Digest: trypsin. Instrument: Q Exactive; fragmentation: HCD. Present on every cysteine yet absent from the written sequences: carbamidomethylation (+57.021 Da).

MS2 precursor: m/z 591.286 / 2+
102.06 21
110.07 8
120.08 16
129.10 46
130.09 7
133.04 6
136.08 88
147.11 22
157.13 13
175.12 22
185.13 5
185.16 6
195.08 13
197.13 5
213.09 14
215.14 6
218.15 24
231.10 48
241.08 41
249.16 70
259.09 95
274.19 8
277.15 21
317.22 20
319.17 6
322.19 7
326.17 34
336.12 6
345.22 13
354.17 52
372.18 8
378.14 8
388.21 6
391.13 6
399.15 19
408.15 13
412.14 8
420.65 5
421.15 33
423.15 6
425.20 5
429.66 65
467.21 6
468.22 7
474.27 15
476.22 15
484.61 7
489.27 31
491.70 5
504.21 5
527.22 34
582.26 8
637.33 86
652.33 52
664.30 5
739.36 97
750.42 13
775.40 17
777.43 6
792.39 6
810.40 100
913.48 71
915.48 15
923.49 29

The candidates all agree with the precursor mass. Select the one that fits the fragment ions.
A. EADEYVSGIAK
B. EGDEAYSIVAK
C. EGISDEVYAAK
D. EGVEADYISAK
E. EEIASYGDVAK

Candidate E.

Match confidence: 99%
Interpreted peaks: [(810.40, "y8"), (739.36, "y7"), (259.09, "b2"), (136.08, "imm Y"), (652.33, "y6"), (354.17, "b3-H2O"), (231.10, "a2"), (129.10, "y1-H2O"), (241.08, "b2-H2O"), (489.27, "y5"), (923.49, "y9"), (218.15, "y2"), (147.11, "y1"), (102.06, "a1"), (317.22, "y3"), (157.13, "int. IA-CO"), (372.18, "b3"), (130.09, "y1-NH3"), (792.39, "y8-H2O"), (423.15, "int. SYGD"), (336.12, "int. YGD"), (185.13, "int. IA"), (425.20, "b4-H2O")]